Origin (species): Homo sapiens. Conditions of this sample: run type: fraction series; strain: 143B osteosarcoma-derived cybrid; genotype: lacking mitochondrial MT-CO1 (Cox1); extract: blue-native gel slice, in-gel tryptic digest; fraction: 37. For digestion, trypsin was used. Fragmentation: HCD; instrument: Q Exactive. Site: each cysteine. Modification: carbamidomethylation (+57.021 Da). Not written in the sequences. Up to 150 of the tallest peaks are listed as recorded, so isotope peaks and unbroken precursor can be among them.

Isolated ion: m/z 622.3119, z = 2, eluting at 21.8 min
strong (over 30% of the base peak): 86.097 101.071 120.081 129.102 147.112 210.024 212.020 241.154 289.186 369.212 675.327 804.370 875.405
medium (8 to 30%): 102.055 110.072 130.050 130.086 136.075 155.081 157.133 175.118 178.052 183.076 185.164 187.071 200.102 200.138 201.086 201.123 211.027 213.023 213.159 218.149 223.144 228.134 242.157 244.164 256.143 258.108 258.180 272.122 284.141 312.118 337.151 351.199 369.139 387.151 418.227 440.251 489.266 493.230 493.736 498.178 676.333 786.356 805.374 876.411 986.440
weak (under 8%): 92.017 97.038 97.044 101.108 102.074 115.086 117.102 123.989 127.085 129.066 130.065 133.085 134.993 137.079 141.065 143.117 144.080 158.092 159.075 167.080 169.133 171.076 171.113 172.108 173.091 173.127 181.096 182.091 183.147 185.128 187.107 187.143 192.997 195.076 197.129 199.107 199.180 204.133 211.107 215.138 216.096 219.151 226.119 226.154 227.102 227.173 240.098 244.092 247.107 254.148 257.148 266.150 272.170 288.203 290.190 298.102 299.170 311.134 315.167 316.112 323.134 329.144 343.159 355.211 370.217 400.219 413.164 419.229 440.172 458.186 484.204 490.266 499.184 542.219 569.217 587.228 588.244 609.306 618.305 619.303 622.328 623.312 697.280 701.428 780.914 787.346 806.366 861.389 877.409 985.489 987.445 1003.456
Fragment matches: 147.112 y1 +K, 218.149 y2 +A, 289.186 y3 +A, 418.227 y4 +E, 489.266 y5 +A, 618.305 y6 +E, 675.327 y7 +G, 804.370 y8 +E, 875.405 y9 +A, 1003.456 y10 +Q, 241.154 b2 +(fo)-IV, 369.212 b3 +Q, 440.251 b4 +A, 129.102 y1-H2O, 130.086 y1-NH3, 200.138 y2-H2O, 201.123 y2-NH3, 400.219 y4-H2O, 786.356 y8-H2O, 787.346 y8-NH3, 986.440 y10-NH3, 493.230 y10-H2O(2+), 223.144 b2-H2O, 351.199 b3-H2O, 213.159 a2, 159.075 int. EG-CO, 172.108 int. QA-CO, 173.091 int. AE-CO, 183.076 int. AE-H2O, 187.071 int. EG, 200.102 int. QA, 201.086 int. AE, 228.134 int. VQ, 240.098 int. AEG-H2O, 258.108 int. AEG, 272.122 int. AEA, 298.102 int. EGE-H2O, 299.170 int. VQA, 311.134 int. QAE-H2O, 316.112 int. EGE, 329.144 int. QAE, 343.159 int. AEAA, 387.151 int. AEGE, 86.097 Imm-L/I, 101.071 Imm-Q, 101.108 Imm-K, 102.055 Imm-E, 102.074 Imm-Q+i, 219.151 y2+i, 242.157 b2+i, 290.190 y3+i, 370.217 b3+i, 419.229 y4+i, 490.266 y5+i, 493.736 y10-H2O(2+)+i, 619.303 y6+i, 676.333 y7+i, 805.374 y8+i, 876.411 y9+i, 877.409 y9+2i, 987.445 y10-NH3+i
Possible identities:
1. (fo)-IVQAEGEAEAAK, probable
Error: +0.0 ppm; Backbone bonds with an ion: 10 of 11; Observed mass: 1242.609 Da; Stretches of unproven order: I1-V2